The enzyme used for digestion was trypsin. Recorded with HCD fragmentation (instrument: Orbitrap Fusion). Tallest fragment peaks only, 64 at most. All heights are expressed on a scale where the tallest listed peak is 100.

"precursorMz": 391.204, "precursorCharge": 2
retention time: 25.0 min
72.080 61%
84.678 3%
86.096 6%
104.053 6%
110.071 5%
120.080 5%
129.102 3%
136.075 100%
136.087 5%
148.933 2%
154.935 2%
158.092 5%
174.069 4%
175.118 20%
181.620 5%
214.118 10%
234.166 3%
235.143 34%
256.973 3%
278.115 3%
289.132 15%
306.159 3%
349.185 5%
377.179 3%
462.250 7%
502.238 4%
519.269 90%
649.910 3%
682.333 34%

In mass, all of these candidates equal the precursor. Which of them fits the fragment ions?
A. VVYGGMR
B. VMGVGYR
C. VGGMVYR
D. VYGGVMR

It's D: VYGGVMR. Count of matched b and y ions: 3 for A, 2 for B, 3 for C and 6 for D.

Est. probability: 0.99
Explained peaks:
* 72.080 = imm. V
* 104.053 = imm. M
* 136.075 = imm. Y
* 158.092 = y1-NH3+
* 175.118 = y1+
* 214.118 = internal GGV
* 235.143 = a2+
* 278.115 = internal YGG
* 289.132 = y2-NH3+
* 306.159 = y2+
* 349.185 = a4+
* 377.179 = b4+
* 462.250 = y4+
* 502.238 = y5-NH3+
* 519.269 = y5+
* 682.333 = y6+